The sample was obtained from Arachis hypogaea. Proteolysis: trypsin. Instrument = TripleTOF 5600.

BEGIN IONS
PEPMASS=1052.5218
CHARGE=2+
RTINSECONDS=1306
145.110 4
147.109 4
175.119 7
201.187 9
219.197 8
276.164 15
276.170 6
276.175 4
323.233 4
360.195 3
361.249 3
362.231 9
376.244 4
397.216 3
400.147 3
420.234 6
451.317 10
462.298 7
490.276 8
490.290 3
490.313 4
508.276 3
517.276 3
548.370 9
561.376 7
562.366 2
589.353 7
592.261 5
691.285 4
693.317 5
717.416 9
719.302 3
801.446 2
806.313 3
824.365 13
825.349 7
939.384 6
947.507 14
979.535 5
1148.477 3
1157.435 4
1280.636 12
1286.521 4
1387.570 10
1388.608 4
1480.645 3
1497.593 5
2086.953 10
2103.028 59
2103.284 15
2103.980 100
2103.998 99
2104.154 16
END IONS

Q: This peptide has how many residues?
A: 16 amino acid residues.

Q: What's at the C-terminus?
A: R = arginine.

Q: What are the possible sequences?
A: [iTRAQ8plex]-GQVQTEFADMTSNDTR
Confidence: 99%
Alternative assignments: nothing close

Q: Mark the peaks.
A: 175.12 is y1, 276.16 is y2, 592.26 is y5, 693.32 is y6, 824.37 is y7, 939.38 is y8, 1286.52 is y11, 1387.57 is y12, 362.23 is b1, 490.29 is b2, 589.35 is b3, 717.42 is b4, 947.51 is b6, 1280.64 is b9, 1497.59 is y13-H2O, 801.45 is b5-NH3, 462.30 is a2, 561.38 is a3, 2103.98 is prec

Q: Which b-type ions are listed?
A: b1, b2, b3, b4, b6 and b9.